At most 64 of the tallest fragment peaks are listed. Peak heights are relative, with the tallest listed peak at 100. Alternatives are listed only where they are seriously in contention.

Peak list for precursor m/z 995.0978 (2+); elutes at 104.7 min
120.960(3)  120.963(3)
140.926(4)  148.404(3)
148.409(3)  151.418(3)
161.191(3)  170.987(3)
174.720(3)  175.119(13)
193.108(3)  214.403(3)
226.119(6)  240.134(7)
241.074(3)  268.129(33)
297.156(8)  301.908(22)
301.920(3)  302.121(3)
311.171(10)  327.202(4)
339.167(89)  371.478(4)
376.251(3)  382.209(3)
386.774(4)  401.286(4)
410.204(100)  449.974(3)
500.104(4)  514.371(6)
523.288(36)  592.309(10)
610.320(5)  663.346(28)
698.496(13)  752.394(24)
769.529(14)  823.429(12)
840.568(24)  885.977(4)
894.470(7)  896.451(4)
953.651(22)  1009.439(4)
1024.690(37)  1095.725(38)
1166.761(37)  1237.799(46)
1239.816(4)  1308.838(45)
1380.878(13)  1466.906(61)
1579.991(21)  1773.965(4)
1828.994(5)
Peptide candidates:
1) (+42.01)-AGPAALSAAAAAALAAALLLLR: 99%
Modified residues: acetylation on the N-terminus
Molecular formula: C90H157N25O25
Explained intensity: 86%
Bond coverage: 17 of 21
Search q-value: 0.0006
Measured neutral mass: 1988.181 Da
Order not fixed by the main ion series: A1-P3, A17-L18
What each peak is: 175.119 (y1), 226.119 (int GPA), 240.134 (a3), 268.129 (b3), 297.156 (int GPAA), 311.171 (a4), 327.202 (int AAAL), 339.167 (b4), 382.209 (a5), 401.286 (y3), 410.204 (b5), 514.371 (y4), 523.288 (b6), 592.309 (b7-H2O), 610.320 (b7), 663.346 (b8-H2O), 698.496 (y6), 752.394 (b9), 769.529 (y7), 823.429 (b10), 840.568 (y8), 894.470 (b11), 953.651 (y9), 1024.690 (y10), 1095.725 (y11), 1166.761 (y12), 1237.799 (y13), 1308.838 (y14), 1466.906 (y16), 1579.991 (y17)

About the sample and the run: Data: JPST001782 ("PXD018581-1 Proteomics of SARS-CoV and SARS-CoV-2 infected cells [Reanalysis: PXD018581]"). Sample details: organism: Homo sapiens; strain: H1299; material: cells. The protease used was trypsin. Run on Q Exactive HF-X.